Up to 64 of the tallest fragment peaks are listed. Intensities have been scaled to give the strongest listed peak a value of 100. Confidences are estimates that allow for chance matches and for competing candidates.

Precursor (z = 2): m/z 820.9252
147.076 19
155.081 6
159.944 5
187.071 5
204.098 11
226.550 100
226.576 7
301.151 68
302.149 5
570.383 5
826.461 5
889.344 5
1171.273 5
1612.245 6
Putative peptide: LAATAAGQAAMLQAAPGQ
Reliability: 60%
Neutral mass: 1639.836 Da
Fragment annotation: 147.076 is y1, 155.081 is int(PG), 187.071 is y2-NH3, 204.098 is y2, 301.151 is y3

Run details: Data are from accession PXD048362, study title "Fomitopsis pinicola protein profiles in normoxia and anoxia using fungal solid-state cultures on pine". Source species: Fomitopsis pinicola. Digestion: trypsin. Note that the instrument was Orbitrap Exploris 480.